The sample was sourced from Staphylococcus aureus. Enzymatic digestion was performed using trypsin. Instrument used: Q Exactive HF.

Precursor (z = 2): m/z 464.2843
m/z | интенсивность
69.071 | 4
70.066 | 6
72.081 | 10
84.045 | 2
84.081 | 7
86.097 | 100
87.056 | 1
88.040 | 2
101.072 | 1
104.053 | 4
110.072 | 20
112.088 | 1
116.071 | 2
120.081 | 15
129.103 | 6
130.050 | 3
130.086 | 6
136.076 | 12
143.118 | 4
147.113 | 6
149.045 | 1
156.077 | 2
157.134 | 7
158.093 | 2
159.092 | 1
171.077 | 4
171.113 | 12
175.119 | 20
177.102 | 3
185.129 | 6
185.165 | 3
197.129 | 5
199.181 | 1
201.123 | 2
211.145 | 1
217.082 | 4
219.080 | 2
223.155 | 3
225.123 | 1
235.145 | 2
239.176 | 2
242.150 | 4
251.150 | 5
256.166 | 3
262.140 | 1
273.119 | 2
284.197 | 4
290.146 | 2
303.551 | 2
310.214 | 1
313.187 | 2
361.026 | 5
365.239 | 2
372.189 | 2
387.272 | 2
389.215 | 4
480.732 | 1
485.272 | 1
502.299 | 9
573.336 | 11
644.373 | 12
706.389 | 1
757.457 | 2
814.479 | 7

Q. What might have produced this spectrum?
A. IGLAALVDR (99%)

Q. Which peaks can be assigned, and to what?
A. imm. V (72.081) | imm. L/I (86.097) | imm. D (88.040) | imm. R-17 (112.088) | a2 (143.118) | int. LA-28 (157.134) | y1-17 (158.093) | b2 (171.113) | y1 (175.119) | int. LA (185.129) | int. GLA (242.150) | int. LAA (256.166) | y2-17 (273.119) | b3 (284.197) | y2 (290.146) | int. GLAA (313.187) | y3-17 (372.189) | y3 (389.215) | y4-17 (485.272) | y4 (502.299) | y5 (573.336) | y6 (644.373) | y7 (757.457) | y8 (814.479)

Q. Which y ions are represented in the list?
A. y1, y2, y3, y4, y5, y6, y7 and y8.

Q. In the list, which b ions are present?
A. b2 and b3.

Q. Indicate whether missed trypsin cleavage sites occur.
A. Missed sites: 0.

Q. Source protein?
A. Bifunctional protein PyrR (pyrR, P65943), residues 127 to 135.